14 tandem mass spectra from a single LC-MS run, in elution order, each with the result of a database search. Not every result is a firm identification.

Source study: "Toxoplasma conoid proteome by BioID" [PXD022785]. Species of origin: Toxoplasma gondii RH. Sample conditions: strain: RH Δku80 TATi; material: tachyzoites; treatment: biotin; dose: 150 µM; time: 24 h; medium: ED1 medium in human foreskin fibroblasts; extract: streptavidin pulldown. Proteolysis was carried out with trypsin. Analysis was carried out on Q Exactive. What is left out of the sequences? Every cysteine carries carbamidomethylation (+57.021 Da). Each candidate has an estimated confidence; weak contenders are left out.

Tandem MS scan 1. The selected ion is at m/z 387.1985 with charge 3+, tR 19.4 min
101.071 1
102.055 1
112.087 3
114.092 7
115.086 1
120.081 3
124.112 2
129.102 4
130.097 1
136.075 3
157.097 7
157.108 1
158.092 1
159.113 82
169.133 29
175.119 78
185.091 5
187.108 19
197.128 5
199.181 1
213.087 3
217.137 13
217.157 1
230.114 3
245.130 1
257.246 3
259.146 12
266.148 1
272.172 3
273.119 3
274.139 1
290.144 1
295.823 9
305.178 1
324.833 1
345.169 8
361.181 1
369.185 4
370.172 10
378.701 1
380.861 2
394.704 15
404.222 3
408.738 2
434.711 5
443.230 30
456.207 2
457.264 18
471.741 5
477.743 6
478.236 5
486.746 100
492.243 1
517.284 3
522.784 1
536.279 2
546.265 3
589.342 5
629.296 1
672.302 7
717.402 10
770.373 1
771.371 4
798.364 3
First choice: SVSPVGDRGER at M+1, 90%
Annotated peaks:
imm E: 102.055
imm R-NH3: 112.087
VG-CO internal: 129.102
VG internal: 157.097
y1-H2O: 157.108
y1-NH3: 158.092
a2: 159.113
PV-CO internal: 169.133
y1: 175.119
SP internal: 185.091
b2: 187.108
PV internal: 197.128
y4 2+: 259.146
b3: 274.139
y8 3+: 295.823
y9 3+: 324.833
y6 2+: 345.169
y3: 361.181
parent-H2O 3+: 380.861
y7 2+: 394.704
y8 2+: 443.230
y9-H2O 2+: 477.743
y9-NH3 2+: 478.236
y9 2+: 486.746
y4: 517.284
y10 2+: 536.279
y6-NH3: 672.302
y7-NH3: 771.371

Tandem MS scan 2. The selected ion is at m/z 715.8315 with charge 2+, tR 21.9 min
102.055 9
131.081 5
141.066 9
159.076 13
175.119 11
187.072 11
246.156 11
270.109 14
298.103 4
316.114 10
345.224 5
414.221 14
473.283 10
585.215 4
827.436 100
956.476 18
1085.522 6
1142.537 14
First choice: ASEGEEPQEQVAR at M+1, 99%
Annotated peaks:
imm E: 102.055
a2: 131.081
b2-H2O: 141.066
b2: 159.076
y1: 175.119
EG internal: 187.072
y2: 246.156
b3-H2O: 270.109
EGE-H2O internal: 298.103
EGE internal: 316.114
y3: 345.224
y7 2+: 414.221
y4: 473.283
b6-H2O: 585.215
y7: 827.436
y8: 956.476
y9: 1085.522
y10: 1142.537

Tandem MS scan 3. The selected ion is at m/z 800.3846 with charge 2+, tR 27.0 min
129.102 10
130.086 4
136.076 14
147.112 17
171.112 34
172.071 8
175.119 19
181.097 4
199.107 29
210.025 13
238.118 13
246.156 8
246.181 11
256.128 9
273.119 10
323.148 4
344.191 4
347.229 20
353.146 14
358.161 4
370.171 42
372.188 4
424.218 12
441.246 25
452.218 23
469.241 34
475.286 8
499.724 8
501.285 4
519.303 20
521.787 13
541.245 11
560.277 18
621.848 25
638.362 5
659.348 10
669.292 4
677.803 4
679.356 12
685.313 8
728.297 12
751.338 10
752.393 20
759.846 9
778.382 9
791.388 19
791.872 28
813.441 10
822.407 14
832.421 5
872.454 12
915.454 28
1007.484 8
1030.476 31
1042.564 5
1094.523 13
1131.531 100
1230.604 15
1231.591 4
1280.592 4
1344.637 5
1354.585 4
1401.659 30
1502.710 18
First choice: PTGNVTDYNYQTVK, 99%
Annotated peaks:
y1-H2O: 129.102
y1-NH3: 130.086
imm Y: 136.076
y1: 147.112
a2: 171.112
GN internal: 172.071
b2-H2O: 181.097
b2: 199.107
b3-H2O: 238.118
y2: 246.181
b3: 256.128
TGN internal: 273.119
y3: 347.229
b4-NH3: 353.146
b4: 370.171
TGNV internal: 372.188
a5: 441.246
b5-NH3: 452.218
b5: 469.241
y4: 475.286
b7: 685.313
y6: 752.393
parent-NH3 2+: 791.872
y7: 915.454
y8: 1030.476
y9: 1131.531
y10: 1230.604
y11: 1344.637
b12: 1354.585
y12: 1401.659
y13: 1502.710

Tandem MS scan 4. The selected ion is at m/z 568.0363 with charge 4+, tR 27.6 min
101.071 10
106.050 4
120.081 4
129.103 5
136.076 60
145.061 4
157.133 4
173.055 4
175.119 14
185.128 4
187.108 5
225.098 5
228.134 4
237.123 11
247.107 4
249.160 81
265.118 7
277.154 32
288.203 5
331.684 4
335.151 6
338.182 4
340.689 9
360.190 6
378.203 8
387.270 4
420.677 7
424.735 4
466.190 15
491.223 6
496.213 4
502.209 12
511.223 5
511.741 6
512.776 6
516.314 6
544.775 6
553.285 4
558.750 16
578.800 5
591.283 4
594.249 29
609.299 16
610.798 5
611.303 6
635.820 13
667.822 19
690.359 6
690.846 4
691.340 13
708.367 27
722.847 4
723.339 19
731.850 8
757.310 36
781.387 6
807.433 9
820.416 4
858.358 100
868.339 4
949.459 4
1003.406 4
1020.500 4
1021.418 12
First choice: N[Deamidated]GVSHLVVQNDQEGM[Oxidation]KEVLR, 95%
Annotated peaks:
imm Q: 101.071
a2: 145.061
b2: 173.055
y1: 175.119
y2: 288.203
SHL internal: 338.182
y3: 387.270
y7 2+: 424.735
b5: 496.213
y4: 516.314
y9-NH3 2+: 544.775
y9 2+: 553.285
y10-CH4SO 2+: 578.800
b6-H2O: 591.283
b6: 609.299
y10 2+: 610.798
y10 2+ isotope: 611.303
y11-CH4SO 2+: 635.820
y11 2+: 667.822
b7-H2O: 690.359
b7-NH3: 691.340
b7: 708.367
y12-H2O 2+: 722.847
y12-NH3 2+: 723.339
y12 2+: 731.850
y13 2+: 781.387
b8: 807.433

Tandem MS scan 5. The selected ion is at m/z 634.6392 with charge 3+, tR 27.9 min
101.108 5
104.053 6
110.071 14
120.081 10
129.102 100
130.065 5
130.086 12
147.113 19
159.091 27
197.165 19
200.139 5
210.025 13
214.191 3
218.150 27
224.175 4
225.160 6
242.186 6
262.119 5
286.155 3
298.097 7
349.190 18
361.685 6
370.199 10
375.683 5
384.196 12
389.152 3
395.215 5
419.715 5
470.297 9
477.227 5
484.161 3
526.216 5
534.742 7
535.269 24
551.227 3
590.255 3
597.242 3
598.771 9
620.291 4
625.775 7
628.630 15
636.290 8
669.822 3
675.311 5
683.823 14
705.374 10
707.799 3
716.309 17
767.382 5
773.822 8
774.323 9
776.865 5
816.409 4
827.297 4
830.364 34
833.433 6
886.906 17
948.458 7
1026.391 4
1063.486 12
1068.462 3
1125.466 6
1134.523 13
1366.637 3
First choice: KILDCHADDQAVWMAK at M+1, 99%
Annotated peaks:
a1: 101.108
imm M: 104.053
imm H: 110.071
y1-H2O: 129.102
y1-NH3: 130.086
y1: 147.113
imm W: 159.091
y2-H2O: 200.139
a2: 214.191
y2: 218.150
b2-H2O: 224.175
b2-NH3: 225.160
b2: 242.186
VW internal: 286.155
CH internal: 298.097
y3: 349.190
b6-NH3 2+: 375.683
b6 2+: 384.196
b7 2+: 419.715
b4: 470.297
b8 2+: 477.227
DCHA internal: 484.161
b9 2+: 534.742
y4: 535.269
b10-NH3 2+: 590.255
b10 2+: 598.771
b11-NH3 2+: 625.775
parent-NH3 3+: 628.630
y11 2+: 636.290
b12-NH3 2+: 675.311
b12 2+: 683.823
y6: 705.374
y12-NH3 2+: 707.799
y12 2+: 716.309
b6: 767.382
y13 2+: 773.822
y13 2+ isotope: 774.323
b13 2+: 776.865
y7-NH3: 816.409
y14 2+: 830.364
y7: 833.433
y15 2+: 886.906
y8: 948.458
y9: 1063.486
y10: 1134.523
b12: 1366.637

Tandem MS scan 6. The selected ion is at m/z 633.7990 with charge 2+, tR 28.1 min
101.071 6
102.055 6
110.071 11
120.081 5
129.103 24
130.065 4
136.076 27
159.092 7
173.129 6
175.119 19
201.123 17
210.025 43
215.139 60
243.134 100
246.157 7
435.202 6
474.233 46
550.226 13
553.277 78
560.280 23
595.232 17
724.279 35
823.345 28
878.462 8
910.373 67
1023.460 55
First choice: LELSVECCQK at M+1, 99%
Annotated peaks:
imm Q: 101.071
imm E: 102.055
y1-H2O: 129.103
LS-CO internal: 173.129
LS internal: 201.123
a2: 215.139
b2: 243.134
y3: 435.202
y4: 595.232
y5: 724.279
y6: 823.345
y7: 910.373
y8: 1023.460

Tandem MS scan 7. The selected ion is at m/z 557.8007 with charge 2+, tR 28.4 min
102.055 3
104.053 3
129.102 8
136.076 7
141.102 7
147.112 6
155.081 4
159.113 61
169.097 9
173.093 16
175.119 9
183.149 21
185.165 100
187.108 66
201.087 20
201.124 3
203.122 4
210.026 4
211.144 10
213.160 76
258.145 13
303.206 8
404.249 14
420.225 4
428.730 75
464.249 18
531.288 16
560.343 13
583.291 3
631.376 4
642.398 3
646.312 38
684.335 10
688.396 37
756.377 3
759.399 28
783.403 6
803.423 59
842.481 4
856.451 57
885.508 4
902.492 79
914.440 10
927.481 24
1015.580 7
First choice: SVAPLDENLR at M+1, 99%
Annotated peaks:
imm E: 102.055
a2: 159.113
b2-H2O: 169.097
y1: 175.119
PL-CO internal: 183.149
b2: 187.108
PL internal: 211.144
b3: 258.145
y7 2+: 428.730
y8 2+: 464.249
y4: 531.288
y5: 646.312
y6: 759.399
y7: 856.451
y8: 927.481

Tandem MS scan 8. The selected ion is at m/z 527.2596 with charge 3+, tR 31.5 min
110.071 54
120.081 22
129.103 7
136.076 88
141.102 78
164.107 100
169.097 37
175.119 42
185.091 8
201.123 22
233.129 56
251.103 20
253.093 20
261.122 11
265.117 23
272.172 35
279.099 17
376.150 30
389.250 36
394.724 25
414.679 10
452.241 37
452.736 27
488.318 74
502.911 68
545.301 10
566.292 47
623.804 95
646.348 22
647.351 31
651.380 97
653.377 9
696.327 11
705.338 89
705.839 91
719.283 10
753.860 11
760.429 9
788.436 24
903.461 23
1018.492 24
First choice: APYDLDDHYVTLR at M+2, 99%
Annotated peaks:
imm H: 110.071
imm Y: 136.076
a2: 141.102
b2: 169.097
y1: 175.119
VT internal: 201.123
PY-CO internal: 233.129
YD-CO internal: 251.103
DH internal: 253.093
PY internal: 261.122
YD internal: 279.099
PYD internal: 376.150
y3: 389.250
y6 2+: 394.724
y7 2+: 452.241
y4: 488.318
y12 3+: 502.911
y9 2+: 566.292
y10 2+: 623.804
y5: 651.380
y11-H2O 2+: 696.327
y11 2+: 705.338
y11 2+ isotope: 705.839
PYDLDD internal: 719.283
y12 2+: 753.860
y6: 788.436
y7: 903.461
y8: 1018.492

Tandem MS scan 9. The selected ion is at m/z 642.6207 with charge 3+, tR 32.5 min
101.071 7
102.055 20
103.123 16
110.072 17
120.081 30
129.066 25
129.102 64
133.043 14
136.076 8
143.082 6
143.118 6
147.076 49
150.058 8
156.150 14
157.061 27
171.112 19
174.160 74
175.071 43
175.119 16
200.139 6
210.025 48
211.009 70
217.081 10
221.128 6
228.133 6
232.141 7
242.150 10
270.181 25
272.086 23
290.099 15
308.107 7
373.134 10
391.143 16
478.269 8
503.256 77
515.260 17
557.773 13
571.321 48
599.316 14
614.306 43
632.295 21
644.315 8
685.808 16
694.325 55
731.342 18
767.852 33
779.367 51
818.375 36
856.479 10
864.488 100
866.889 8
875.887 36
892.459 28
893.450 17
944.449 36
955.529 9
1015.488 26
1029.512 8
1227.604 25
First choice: SSDTFCPTHLFEPSSGR at M+1, 99%
Annotated peaks:
imm E: 102.055
imm H: 110.072
imm F: 120.081
imm C(cam): 133.043
a2: 147.076
b2-H2O: 157.061
b2: 175.071
y1: 175.119
DT internal: 217.081
y2: 232.141
b3-H2O: 272.086
b3: 290.099
FC internal: 308.107
b4-H2O: 373.134
b4: 391.143
y5: 503.256
y9 2+: 515.260
y11 2+: 614.306
y6: 632.295
y12-NH3 2+: 685.808
y12 2+: 694.325
y13 2+: 767.852
y7: 779.367
y14 2+: 818.375
y15-H2O 2+: 866.889
b16 2+: 875.887
y8: 892.459
y9: 1029.512
y11: 1227.604

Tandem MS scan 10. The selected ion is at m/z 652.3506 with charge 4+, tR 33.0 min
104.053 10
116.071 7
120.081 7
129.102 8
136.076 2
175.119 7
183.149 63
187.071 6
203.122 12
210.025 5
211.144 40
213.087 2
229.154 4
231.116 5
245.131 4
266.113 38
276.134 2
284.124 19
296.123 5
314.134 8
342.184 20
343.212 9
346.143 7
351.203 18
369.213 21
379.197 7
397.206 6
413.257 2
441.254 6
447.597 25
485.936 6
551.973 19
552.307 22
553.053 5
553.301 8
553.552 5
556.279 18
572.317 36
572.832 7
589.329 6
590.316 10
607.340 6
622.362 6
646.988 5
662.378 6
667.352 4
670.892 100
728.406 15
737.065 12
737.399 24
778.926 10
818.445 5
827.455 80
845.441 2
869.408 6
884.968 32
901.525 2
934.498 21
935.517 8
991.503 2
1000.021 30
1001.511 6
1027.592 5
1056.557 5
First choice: EGPLPIMVDPTDPVSRPVAYKPAR at M+1, 99%
Annotated peaks:
imm M: 104.053
imm Y: 136.076
y1: 175.119
PL-CO internal: 183.149
b2: 187.071
MV-CO internal: 203.122
PL internal: 211.144
DP internal: 213.087
MV internal: 231.116
IM internal: 245.131
b3-H2O: 266.113
b3: 284.124
DPT-H2O internal: 296.123
DPT internal: 314.134
PIM internal: 342.184
y3: 343.212
MVD internal: 346.143
a4: 369.213
b4-H2O: 379.197
b4: 397.206
PIMV internal: 441.254
y12 3+: 447.597
y13 3+: 485.936
y15 3+: 551.973
y15 3+ isotope: 552.307
PIMVD internal: 556.279
y10 2+: 572.832
b6-H2O: 589.329
y16 3+: 590.316
b6: 607.340
y11 2+: 622.362
y12-NH3 2+: 662.378
y12 2+: 670.892
y13 2+: 728.406
y20 3+: 737.065
y20 3+ isotope: 737.399
y14 2+: 778.926
y15-H2O 2+: 818.445
y15 2+: 827.455
y16 2+: 884.968
y8: 901.525
y17 2+: 934.498
y18-NH3 2+: 991.503
y18 2+: 1000.021
y19 2+: 1056.557

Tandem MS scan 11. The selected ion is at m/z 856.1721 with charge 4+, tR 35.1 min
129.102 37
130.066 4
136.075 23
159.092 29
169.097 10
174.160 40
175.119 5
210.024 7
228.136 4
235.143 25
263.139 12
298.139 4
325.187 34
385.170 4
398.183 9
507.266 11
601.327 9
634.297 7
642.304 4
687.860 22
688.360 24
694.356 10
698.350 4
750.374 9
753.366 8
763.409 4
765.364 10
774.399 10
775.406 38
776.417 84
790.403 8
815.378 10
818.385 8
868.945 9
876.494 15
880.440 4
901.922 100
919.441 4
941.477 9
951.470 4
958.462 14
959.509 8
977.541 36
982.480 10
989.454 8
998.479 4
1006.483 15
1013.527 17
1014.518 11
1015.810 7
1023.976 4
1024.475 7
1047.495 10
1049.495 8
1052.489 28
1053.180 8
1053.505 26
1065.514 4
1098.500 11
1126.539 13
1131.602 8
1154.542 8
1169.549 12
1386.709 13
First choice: GVVALAHDITPGWGMLPAEAQHYSATTSQQQR at M+1, 90%
Annotated peaks:
a2: 129.102
imm Y: 136.075
imm W: 159.092
y1: 175.119
PAE internal: 298.139
PGWG internal: 398.183
PGWGML internal: 642.304
b14 2+: 687.860
b14 2+ isotope: 688.360
y13 2+: 753.366
b8: 763.409
y22 3+: 815.378
b9: 876.494
y16 2+: 901.922
y8: 919.441
y17 2+: 958.462
b10: 977.541
y9-NH3: 989.454
y9: 1006.483
y18 2+: 1023.976
y18 2+ isotope: 1024.475
y19 2+: 1052.489
b12: 1131.602
y10: 1169.549

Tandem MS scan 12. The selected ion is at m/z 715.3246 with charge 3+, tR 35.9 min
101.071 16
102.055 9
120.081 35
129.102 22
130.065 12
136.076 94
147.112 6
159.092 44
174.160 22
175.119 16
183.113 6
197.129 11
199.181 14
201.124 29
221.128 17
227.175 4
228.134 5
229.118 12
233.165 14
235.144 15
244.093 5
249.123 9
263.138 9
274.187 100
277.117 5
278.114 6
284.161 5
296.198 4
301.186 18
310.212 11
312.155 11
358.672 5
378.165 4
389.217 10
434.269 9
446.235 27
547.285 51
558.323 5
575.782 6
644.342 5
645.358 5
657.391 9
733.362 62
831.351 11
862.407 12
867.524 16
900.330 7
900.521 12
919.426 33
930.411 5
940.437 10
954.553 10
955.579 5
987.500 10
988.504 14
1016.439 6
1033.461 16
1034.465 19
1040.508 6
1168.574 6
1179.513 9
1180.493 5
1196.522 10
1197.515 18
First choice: EVTFEN[Deamidated]GAVYNGEWTGDVR, 75%; else EVTFENGAVYN[Deamidated]GEWTGDVR, 15%
Annotated peaks, taking the likeliest candidate:
a1: 102.055
imm F: 120.081
imm Y: 136.076
imm W: 159.092
y1: 175.119
a2: 201.124
TF-CO internal: 221.128
GAV internal: 228.134
b2: 229.118
VY-CO internal: 235.144
N[Deamidated]GA internal: 244.093
TF internal: 249.123
VY internal: 263.138
y2: 274.187
FE internal: 277.117
YN internal: 278.114
b3-H2O: 312.155
y6-NH3 2+: 358.672
TFE internal: 378.165
y3: 389.217
y4: 446.235
y5: 547.285
y6: 733.362
b8-H2O: 831.351
y7: 862.407
y8: 919.426
b9-H2O: 930.411
y9-NH3: 1016.439
y9: 1033.461
y9 isotope: 1034.465
y10-NH3: 1179.513
y10: 1196.522

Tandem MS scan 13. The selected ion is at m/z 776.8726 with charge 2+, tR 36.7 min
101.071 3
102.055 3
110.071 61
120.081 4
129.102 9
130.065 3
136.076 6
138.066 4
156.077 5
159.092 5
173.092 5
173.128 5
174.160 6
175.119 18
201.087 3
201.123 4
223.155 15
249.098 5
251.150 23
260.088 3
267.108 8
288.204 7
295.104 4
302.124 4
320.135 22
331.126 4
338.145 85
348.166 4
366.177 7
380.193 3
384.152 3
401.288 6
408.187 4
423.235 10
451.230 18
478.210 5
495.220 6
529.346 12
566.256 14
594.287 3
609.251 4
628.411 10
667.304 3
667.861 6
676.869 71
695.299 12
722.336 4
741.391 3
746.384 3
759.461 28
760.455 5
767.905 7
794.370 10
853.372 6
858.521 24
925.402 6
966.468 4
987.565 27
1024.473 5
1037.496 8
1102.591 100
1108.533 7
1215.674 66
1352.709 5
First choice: ISDGAAALMLMSEDK at M+1, 90%
Annotated peaks:
imm E: 102.055
y1-H2O: 129.102
a2: 173.128
b2: 201.123
y4: 478.210
y5: 609.251
y13-H2O 2+: 667.304
y6: 722.336
y7: 853.372
y8: 966.468
y9: 1037.496
y10: 1108.533

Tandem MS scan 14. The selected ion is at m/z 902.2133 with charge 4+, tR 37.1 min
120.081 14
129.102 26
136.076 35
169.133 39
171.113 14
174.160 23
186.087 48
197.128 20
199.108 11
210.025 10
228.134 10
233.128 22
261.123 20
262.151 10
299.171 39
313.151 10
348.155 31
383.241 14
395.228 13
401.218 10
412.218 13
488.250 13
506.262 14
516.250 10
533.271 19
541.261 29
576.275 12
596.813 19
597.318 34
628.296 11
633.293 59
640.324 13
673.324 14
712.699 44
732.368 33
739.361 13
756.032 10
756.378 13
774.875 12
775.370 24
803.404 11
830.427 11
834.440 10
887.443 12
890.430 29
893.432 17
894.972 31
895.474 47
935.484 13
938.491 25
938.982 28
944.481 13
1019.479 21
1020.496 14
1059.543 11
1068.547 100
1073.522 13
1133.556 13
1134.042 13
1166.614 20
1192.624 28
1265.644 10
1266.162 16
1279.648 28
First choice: ANLFSPGSAVEPTPVPYSPIDAISPFNGSHAVHVK at M+3, 90%
Annotated peaks:
imm F: 120.081
y1-H2O: 129.102
imm Y: 136.076
PV-CO internal: 169.133
AV internal: 171.113
b2: 186.087
PV internal: 197.128
PT internal: 199.108
NL internal: 228.134
PY-CO internal: 233.128
PY internal: 261.123
b3: 299.171
PGSA internal: 313.151
PYS internal: 348.155
y3: 383.241
PTPV internal: 395.228
PGSAV internal: 412.218
b5-NH3: 516.250
b5: 533.271
PGSAVE internal: 541.261
y11 2+: 596.813
y11 2+ isotope: 597.318
y12 2+: 640.324
y20 3+: 712.699
b8-H2O: 756.378
y17 2+: 894.972
y17 2+ isotope: 895.474
y18 2+: 938.491
b10: 944.481
y20-H2O 2+: 1059.543
y20 2+: 1068.547
b11: 1073.522
y22 2+: 1166.614
y11: 1192.624
y24 2+: 1265.644
y12: 1279.648